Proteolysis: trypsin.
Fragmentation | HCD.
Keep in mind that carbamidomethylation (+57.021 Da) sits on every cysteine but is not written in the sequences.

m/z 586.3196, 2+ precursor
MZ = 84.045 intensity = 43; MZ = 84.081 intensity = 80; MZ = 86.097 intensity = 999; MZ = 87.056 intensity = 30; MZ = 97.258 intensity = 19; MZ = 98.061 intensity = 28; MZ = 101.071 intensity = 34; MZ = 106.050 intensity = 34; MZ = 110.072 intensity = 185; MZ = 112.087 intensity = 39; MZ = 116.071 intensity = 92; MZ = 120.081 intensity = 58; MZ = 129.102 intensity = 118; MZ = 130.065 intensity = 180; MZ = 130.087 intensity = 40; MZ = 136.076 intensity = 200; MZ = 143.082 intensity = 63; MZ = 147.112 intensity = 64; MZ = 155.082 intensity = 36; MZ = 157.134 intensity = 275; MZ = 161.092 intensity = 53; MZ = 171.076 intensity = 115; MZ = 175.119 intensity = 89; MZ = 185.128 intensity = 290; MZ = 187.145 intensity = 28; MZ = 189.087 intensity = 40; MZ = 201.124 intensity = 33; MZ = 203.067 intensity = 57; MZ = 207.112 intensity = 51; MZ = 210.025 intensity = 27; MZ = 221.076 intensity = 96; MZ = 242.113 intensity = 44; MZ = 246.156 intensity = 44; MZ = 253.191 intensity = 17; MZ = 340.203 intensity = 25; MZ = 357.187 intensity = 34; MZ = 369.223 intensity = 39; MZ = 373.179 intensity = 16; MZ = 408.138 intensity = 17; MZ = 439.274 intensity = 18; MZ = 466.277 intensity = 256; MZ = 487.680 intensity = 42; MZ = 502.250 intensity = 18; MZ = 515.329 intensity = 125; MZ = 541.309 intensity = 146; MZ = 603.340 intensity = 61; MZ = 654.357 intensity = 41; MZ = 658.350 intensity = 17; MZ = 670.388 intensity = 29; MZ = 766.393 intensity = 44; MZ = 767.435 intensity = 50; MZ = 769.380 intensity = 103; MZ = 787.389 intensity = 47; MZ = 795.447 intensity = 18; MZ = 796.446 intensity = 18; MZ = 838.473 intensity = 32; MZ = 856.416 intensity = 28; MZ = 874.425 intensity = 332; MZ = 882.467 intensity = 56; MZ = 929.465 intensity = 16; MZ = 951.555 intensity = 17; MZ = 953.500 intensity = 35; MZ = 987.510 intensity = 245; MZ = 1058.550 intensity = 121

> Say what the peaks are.
84.045 = E-H2O immonium; 86.097 = L/I immonium; 106.050 = y1; 112.087 = R-NH3 immonium; 157.134 = a2; 185.128 = b2; 201.124 = internal IS; 203.067 = y2-H2O; 221.076 = y2; 502.250 = y5; 658.350 = y6; 670.388 = b6; 767.435 = b7; 769.380 = y7-H2O; 787.389 = y7; 838.473 = b8; 856.416 = y8-H2O; 874.425 = y8; 951.555 = b9; 987.510 = y9; 1058.550 = y10

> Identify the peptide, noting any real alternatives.
IAISERPALN(deam)S (very high, 99%)

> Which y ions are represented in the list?
y1, y2, y5, y6, y7, y8, y9 and y10.

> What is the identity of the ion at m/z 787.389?
The ion y7 gives the peak at m/z 787.389; it corresponds to the last 7 residues (ERPALNS), charge 1+.